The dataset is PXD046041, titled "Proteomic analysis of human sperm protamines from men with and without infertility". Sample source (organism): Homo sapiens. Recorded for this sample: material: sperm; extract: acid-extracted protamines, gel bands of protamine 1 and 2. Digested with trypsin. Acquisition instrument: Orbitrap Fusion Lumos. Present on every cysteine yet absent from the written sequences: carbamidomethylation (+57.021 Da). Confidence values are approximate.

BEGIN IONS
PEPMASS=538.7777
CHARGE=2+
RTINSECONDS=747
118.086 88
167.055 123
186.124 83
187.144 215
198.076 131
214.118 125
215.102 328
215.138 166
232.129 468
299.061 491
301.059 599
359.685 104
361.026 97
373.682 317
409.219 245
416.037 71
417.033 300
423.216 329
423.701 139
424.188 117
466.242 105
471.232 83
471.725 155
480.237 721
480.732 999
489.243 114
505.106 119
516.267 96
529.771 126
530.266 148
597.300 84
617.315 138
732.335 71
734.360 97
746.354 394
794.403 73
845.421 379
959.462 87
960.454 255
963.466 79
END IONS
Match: LTQHHEVNV
Confidence: 99%
Chemical formula: C46H73N15O15; Precursor error: -0.2 ppm; Intensity explained: 51%; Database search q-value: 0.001; Source protein: Histone H1t (H1-6, P22492); Specificity: one end was not made by the enzyme; Stretches of unproven order: none
Peaks accounted for:
y(1): 118.086
a(2): 187.144
y(2)-H2O: 214.118
y(2)-NH3: 215.102
b(2): 215.138
y(2): 232.129
b(6)++: 373.682
b(7)++: 423.216
b(8)-H2O++: 471.232
b(8)-NH3++: 471.725
b(8)++: 480.237
precursor-H2O++: 529.771
precursor-NH3++: 530.266
y(5): 597.300
b(5): 617.315
y(6): 734.360
b(6): 746.354
b(7): 845.421
b(8): 959.462
y(8): 963.466